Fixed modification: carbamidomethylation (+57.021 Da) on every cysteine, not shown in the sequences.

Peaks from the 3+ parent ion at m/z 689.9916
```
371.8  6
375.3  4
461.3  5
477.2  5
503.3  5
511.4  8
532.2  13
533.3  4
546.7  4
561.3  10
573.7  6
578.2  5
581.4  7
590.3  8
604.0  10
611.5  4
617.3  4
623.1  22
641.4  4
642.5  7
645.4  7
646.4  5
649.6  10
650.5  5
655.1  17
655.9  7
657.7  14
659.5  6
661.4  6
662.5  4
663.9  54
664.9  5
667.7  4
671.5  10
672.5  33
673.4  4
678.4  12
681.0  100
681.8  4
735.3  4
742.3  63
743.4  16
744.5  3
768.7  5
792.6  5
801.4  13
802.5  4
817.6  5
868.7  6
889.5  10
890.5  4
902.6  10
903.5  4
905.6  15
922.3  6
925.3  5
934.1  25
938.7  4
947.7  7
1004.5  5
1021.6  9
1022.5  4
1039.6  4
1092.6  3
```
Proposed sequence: SNGPENWHKEFPIANGDR
ID confidence: 99%
Modified residues: none | Elemental formula: C90H130N28O29 | Theoretical neutral mass: 2066.9559 Da | Precursor mass error: -1.4 ppm | Bonds covered: 10 of 17 | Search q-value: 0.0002
Matched peaks:
* 461.3 = y4
* 532.2 = y5
* 533.3 = y5+i
* 590.3 = b10(2+)
* 604.0 = y15(3+)
* 623.1 = y16(3+)
* 642.5 = y11(2+)
* 645.4 = y6
* 663.9 = b11(2+)
* 742.3 = y7
* 743.4 = y7+i
* 792.6 = y13(2+)
* 889.5 = y8
* 890.5 = y8+i
* 905.6 = y15(2+)
* 922.3 = b8
* 934.1 = y16(2+)

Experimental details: Derived from Rattus norvegicus. Conditions of this sample: strain: Brown Norway; material: retina. The sample was digested using trypsin. Instrument for these spectra: LTQ Orbitrap Velos. Fragment tolerance: 0.5 m/z.